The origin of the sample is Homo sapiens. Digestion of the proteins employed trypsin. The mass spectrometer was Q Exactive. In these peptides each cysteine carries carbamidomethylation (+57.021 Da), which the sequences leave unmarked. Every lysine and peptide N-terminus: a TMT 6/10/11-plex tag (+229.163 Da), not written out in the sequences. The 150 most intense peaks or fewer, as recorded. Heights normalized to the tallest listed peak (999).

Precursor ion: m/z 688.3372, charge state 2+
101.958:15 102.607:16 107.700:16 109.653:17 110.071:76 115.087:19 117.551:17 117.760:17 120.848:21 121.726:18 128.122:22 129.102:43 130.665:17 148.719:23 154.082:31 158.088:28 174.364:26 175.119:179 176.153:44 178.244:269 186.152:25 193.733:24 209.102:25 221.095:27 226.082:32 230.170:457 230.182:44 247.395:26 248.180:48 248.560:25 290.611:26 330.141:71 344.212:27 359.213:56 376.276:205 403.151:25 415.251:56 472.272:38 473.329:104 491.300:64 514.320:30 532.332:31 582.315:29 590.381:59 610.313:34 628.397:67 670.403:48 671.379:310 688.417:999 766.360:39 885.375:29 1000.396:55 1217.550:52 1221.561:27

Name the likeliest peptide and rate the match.
ENHCDDK
Est. probability: 0.85

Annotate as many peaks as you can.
[(376.28, "y1"), (491.30, "y2"), (766.36, "y4"), (359.21, "b1"), (610.31, "b3"), (885.38, "b5"), (1000.40, "b6"), (582.32, "a3"), (110.07, "H immonium"), (230.17, "cleaved tag"), (128.12, "reporter")]

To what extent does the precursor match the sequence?
Against the calculated m/z of 688.3375, the error is -0.4 ppm.

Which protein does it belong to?
Rab proteins geranylgeranyltransferase component A 1 (CHM, P24386), residues 179 to 185.

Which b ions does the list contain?
b1, b3, b5 and b6.

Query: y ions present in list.
y1, y2 and y4.